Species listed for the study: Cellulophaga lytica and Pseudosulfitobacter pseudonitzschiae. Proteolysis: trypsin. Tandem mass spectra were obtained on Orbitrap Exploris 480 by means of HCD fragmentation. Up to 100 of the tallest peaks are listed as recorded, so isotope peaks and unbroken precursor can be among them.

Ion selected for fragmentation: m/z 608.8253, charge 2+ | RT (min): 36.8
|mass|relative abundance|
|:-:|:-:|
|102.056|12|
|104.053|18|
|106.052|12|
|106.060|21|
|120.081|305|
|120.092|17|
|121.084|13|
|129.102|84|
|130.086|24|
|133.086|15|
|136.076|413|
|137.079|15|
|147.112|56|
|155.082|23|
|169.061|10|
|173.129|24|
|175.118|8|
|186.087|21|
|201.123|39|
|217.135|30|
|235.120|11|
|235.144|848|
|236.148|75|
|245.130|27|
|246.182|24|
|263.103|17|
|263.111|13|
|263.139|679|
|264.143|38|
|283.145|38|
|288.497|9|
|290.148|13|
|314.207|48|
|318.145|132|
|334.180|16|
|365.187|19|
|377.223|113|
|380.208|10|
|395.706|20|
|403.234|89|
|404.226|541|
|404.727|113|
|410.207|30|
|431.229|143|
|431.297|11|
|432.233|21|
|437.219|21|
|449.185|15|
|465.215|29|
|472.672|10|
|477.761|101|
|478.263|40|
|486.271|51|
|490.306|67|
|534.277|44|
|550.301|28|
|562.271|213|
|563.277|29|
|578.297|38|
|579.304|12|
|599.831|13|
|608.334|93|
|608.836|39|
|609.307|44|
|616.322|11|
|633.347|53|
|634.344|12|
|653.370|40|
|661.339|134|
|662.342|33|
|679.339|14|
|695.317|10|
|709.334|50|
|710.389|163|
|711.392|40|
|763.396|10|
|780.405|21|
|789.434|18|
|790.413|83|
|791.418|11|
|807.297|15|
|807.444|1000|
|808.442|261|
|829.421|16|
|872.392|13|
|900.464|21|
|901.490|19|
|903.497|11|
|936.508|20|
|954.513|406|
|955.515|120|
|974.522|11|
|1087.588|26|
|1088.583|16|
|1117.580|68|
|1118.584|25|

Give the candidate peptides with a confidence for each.
VYFPGYIMVK
Confidence: 0.99

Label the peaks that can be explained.
807.444 -> y7, 235.144 -> a2, 263.139 -> b2, 404.226 -> y7^2, 136.076 -> imm Y, 954.513 -> y8, 120.081 -> imm F, 808.442 -> y7 isotope, 562.271 -> PGYIM internal, 710.389 -> y6, 431.229 -> PGYI internal, 661.339 -> PGYIMV internal, 318.145 -> PGY internal, 955.515 -> y8 isotope, 404.727 -> y7^2 isotope, 377.223 -> y3, 477.761 -> y8^2, 129.102 -> y1-H2O, 790.413 -> y7-NH3, 236.148 -> a2 isotope, 1117.580 -> y9, 490.306 -> y4, 147.112 -> y1, 709.334 -> b6-H2O, 711.392 -> y6 isotope, 478.263 -> y8^2 isotope, 653.370 -> y5, 264.143 -> b2 isotope, 662.342 -> PGYIMV internal isotope, 410.207 -> b3, 465.215 -> YFPG internal, 563.277 -> PGYIM internal isotope, 245.130 -> b2-H2O, 1118.584 -> y9 isotope, 246.182 -> y2, 130.086 -> y1-NH3, 155.082 -> PG internal, 432.233 -> PGYI internal isotope, 104.053 -> imm M, 137.079 -> imm Y isotope, 121.084 -> imm F isotope, 791.418 -> y7-NH3 isotope

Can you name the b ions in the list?
b2 and b3.